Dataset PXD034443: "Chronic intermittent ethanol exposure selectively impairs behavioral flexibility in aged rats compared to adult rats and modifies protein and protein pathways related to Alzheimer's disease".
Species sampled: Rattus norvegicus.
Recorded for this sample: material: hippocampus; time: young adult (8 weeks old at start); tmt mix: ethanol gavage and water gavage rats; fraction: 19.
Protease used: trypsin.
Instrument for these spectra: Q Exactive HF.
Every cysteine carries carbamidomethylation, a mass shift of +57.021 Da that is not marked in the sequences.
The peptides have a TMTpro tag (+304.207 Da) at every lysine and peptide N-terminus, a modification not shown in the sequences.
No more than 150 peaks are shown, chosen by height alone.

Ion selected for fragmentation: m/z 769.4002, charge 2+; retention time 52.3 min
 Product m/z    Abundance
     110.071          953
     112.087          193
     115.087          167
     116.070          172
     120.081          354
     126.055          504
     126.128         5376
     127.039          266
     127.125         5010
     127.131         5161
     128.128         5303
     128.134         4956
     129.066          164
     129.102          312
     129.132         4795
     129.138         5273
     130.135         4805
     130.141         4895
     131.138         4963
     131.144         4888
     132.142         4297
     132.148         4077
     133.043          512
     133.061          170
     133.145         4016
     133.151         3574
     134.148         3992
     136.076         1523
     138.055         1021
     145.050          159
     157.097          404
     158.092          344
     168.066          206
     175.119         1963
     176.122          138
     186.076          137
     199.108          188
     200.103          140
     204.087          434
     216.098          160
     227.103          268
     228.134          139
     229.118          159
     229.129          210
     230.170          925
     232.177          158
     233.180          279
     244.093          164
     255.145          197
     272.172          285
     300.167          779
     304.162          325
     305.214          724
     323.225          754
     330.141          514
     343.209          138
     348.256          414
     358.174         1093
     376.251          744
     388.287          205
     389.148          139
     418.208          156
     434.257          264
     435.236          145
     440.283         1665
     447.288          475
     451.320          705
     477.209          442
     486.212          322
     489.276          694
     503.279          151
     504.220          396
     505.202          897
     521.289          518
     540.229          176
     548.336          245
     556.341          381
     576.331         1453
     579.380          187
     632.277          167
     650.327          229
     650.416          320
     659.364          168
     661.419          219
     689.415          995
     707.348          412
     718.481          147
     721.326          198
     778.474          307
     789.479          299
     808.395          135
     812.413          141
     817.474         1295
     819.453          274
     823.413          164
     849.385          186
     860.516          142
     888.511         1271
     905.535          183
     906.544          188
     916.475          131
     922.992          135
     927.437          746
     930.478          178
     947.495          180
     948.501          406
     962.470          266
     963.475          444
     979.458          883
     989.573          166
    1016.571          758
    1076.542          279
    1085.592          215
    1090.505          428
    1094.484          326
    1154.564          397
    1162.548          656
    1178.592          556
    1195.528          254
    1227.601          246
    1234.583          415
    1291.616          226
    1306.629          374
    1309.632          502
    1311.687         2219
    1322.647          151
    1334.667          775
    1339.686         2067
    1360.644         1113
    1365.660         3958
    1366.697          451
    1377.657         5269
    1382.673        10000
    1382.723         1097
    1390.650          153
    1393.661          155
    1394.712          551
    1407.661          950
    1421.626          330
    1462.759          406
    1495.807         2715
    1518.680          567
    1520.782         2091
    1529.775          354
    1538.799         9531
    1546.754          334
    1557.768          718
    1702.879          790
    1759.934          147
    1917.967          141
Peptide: AAELQAQW[Dioxidation]ER (prob. 0.40)
Neutral mass: 1536.786 Da
What each peak is: 112.087 immonium R-NH3, 126.128 tag reporter, 127.125 tag reporter, 127.131 tag reporter, 128.128 tag reporter, 128.134 tag reporter, 129.132 tag reporter, 129.138 tag reporter, 130.135 tag reporter, 130.141 tag reporter, 131.138 tag reporter, 131.144 tag reporter, 132.142 tag reporter, 132.148 tag reporter, 133.145 tag reporter, 133.151 tag reporter, 134.148 tag reporter, 158.092 y1-NH3+, 175.119 y1+, 176.122 y1+ M+1, 304.162 y2+, 305.214 intact tag, 348.256 a1+, 376.251 b1+, 447.288 b2+, 504.220 y3-H2O+, 505.202 y3-NH3+, 548.336 a3+, 576.331 b3+, 632.277 y4-H2O+, 661.419 a4+, 689.415 b4+, 721.326 y5+, 789.479 a5+, 817.474 b5+, 849.385 y6+, 860.516 a6+, 888.511 b6+, 962.470 y7+, 1016.571 b7+, 1162.548 y9+